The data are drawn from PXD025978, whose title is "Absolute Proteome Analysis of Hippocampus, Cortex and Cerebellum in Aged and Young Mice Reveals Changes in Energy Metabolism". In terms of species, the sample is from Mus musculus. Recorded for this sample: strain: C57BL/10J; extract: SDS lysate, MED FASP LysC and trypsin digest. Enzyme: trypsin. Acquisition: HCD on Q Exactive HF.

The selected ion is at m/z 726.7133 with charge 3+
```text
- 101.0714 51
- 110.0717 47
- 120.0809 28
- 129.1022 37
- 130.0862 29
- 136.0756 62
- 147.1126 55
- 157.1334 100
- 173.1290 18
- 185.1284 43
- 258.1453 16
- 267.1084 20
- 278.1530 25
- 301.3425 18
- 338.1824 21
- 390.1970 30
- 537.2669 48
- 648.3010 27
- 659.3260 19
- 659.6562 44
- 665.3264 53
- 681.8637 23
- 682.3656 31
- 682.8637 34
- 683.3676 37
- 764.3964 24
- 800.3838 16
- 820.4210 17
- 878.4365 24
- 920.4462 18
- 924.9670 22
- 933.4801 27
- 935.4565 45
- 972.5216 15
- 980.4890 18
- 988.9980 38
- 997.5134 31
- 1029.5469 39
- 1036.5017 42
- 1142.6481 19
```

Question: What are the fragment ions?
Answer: [(147.1126, "y1 +K"), (390.1970, "y3 +NE"), (537.2669, "y4 +F"), (665.3264, "y5 +Q"), (764.3964, "y6 +V"), (878.4365, "y7 +N"), (935.4565, "y8 +G"), (1036.5017, "y9 +T"), (933.4801, "y16²⁺"), (997.5134, "y17²⁺ +Q"), (185.1284, "b2 +AL"), (972.5216, "b8"), (1029.5469, "b9 +G"), (129.1022, "y1-H2O"), (130.0862, "y1-NH3"), (258.1453, "y2-H2O"), (648.3010, "y5-NH3"), (659.3260, "y12-H2O²⁺"), (924.9670, "y16-NH3²⁺"), (988.9980, "y17-NH3²⁺"), (157.1334, "a2"), (101.0714, "Imm-Q"), (120.0809, "Imm-F")]

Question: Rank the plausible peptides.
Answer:
#1 ALQQVRFEGLTGNVQFNEK (99%)

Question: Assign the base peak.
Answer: At m/z 157.1334 the ion is a2, which denotes the first 2 residues (AL), charge 1+, minus CO.

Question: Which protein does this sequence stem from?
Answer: Glutamate receptor 1 (Gria1, P23818), residues 340 to 358.